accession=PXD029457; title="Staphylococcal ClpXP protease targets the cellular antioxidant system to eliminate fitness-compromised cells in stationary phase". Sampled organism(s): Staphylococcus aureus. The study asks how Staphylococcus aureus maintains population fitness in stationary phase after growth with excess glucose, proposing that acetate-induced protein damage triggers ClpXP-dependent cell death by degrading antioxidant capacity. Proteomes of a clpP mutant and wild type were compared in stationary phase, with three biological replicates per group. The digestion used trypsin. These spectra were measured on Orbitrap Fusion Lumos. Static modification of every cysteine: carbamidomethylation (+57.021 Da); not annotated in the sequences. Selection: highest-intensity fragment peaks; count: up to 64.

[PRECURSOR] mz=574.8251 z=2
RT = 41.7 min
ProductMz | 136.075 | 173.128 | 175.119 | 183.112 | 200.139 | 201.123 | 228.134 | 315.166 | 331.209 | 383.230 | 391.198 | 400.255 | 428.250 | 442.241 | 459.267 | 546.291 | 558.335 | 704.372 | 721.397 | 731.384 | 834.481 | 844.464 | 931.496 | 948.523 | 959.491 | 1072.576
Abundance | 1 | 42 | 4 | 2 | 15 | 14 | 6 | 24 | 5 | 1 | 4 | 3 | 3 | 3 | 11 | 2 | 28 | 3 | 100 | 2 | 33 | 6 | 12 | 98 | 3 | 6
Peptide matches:
- SINIYVQGVR (confident, 99%)
Elemental formula: C51H85N15O15
Monoisotopic mass: 1147.6350 Da
Share of listed intensity explained: 95%
Bond coverage: 7 of 9
Observed mass: 1147.636 Da
Annotation:
- 175.119: y1
- 331.209: y3
- 459.267: y4
- 558.335: y5
- 721.397: y6
- 834.481: y7
- 948.523: y8
- 201.123: b2
- 315.166: b3
- 428.250: b4
- 442.241: y4-17
- 704.372: y6-17
- 931.496: y8-17
- 183.112: b2-18
- 173.128: a2
- 400.255: a4
- 200.139: internal-IN-28
- 228.134: internal-IN
- 391.198: internal-NIY
- 136.075: imm Y